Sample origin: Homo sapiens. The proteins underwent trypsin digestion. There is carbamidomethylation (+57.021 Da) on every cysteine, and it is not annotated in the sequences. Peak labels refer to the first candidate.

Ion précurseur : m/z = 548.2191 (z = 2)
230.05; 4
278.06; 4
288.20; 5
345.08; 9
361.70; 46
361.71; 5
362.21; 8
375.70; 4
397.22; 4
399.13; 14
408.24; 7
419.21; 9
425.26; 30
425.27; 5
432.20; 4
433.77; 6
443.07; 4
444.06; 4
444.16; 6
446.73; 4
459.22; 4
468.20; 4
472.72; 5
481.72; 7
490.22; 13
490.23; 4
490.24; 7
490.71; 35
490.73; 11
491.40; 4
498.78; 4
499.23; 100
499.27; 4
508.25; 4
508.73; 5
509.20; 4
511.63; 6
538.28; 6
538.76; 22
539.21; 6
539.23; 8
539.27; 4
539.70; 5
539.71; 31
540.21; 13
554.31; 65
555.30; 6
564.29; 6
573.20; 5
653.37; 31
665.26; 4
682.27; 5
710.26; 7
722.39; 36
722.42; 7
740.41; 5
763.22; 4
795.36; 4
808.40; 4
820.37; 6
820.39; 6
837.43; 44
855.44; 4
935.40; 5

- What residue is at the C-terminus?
  Arginine, i.e. R.

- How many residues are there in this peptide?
  8 amino acid residues.

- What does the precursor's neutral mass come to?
  M = (m/z − 1.00728) × 2 = 1094.424 Da.

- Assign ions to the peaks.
  288.20 (y2 +LR); 425.26 (y3 +H); 554.31 (y4 +E); 653.37 (y5 +V); 820.37 (y6 +S[Phospho]); 935.40 (y7 +D); 468.20 (y7 2+); 443.07 (b3 +CDS[Phospho]); 408.24 (y3-NH3); 722.39 (y6-H3PO4); 361.70 (y6-H3PO4 2+); 837.43 (y7-H3PO4); 419.21 (y7-H3PO4 2+); 345.08 (b3-H3PO4); 444.16 (b4-H3PO4); 573.20 (b5-H3PO4); 710.26 (b6-H3PO4); 499.23 (precursor-H3PO4 2+); 539.21 (precursor-H2O 2+); 539.70 (precursor-NH3 2+)

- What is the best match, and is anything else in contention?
  CDS[Phospho]VEHLR
Estimated probability: 99%